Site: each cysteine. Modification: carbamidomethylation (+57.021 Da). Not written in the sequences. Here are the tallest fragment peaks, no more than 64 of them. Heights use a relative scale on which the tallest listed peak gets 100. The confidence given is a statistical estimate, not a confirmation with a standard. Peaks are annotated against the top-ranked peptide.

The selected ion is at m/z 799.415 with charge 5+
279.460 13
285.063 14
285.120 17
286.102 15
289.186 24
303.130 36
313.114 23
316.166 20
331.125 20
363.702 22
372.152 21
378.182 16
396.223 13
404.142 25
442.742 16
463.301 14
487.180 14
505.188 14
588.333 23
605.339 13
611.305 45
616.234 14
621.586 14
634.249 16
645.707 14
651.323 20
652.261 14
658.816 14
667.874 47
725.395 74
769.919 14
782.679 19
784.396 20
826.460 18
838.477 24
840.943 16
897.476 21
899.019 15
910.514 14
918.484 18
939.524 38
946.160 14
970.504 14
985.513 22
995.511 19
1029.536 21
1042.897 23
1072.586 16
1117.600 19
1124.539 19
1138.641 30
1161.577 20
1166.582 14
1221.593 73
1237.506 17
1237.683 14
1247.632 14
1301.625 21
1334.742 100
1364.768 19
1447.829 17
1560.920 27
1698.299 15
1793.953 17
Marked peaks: 1334.742 = y13 | 725.395 = y7 | 667.874 = y13++ | 939.524 = y9 | 303.130 = b3 | 1560.920 = y15 | 404.142 = internal SSND | 838.477 = y8 | 289.186 = y3 | 588.333 = y6 | 313.114 = internal NDT-H2O | 1042.897 = y30+++ | 372.152 = b4-H2O | 331.125 = internal NDT | 651.323 = internal PTAMHI | 1447.829 = y14 | 285.120 = b3-H2O | 286.102 = b3-NH3 | 899.019 = y17++ | 463.301 = internal HVLL | 487.180 = b5-NH3 | 1237.683 = y12 | 396.223 = internal PGLQ
Putative IDs: {"SQSSNDTFPTAMHIAAATEVHHVLLPGLQTLHDALAAK": "highly likely"}
Mods: none
Theoretical neutral mass: 3992.0214 Da
Intensity explained: 45%
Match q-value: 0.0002
Taxon: Dicentrarchus labrax
Neutral mass: 3992.039 Da
Residues the ladder does not order: S1-S3, S4-F8, P9-H21, H22-V23, G27-Q29, D33-L35, A36-K38

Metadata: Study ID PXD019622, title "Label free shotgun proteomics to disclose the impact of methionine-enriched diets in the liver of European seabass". The sample was sourced from Dicentrarchus labrax. Conditions of this sample: material: liver; time: 85 days of feeding. Proteolysis was carried out with trypsin. These spectra were measured on Q Exactive.